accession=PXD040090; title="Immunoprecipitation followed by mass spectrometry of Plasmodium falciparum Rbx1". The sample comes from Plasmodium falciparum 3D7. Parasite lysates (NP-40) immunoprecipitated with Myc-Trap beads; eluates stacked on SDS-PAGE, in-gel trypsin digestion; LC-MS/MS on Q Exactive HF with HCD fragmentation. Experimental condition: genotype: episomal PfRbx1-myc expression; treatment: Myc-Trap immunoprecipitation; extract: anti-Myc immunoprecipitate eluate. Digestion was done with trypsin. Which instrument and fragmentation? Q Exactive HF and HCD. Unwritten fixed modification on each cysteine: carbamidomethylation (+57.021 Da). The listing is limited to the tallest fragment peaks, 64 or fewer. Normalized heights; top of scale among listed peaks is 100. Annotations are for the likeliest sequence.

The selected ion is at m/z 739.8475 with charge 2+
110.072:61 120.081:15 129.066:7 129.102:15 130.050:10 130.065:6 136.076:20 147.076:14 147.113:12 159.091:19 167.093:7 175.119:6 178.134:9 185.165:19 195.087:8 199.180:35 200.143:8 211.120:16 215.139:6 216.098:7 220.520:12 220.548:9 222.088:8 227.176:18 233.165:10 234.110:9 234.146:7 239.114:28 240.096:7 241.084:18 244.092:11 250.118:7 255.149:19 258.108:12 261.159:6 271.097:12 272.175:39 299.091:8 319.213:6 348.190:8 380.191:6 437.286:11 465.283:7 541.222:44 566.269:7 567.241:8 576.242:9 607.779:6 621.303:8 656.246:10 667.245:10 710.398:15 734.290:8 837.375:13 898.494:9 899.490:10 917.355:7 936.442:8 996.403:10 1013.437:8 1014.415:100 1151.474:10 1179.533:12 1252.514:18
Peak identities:
y1 +K	147.113
y2 +S	234.146
y3 +N	348.190
y5 +CI	621.303
y7 +SE	837.375
y8 +V	936.442
y10 +NE	1179.533
y1-18	129.102
a2	272.175
immonium W	159.091
Leading candidate: WINEVSECINSK
Confidence: fairly confident, 90%
Runners-up: -
Modifications: only the fixed ones
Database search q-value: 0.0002
From protein: Coatomer subunit gamma (PF3D7_1145100, Q8IHR6)
Residues: 190-201
Taxon: Plasmodium falciparum
Observed mass: 1477.680 Da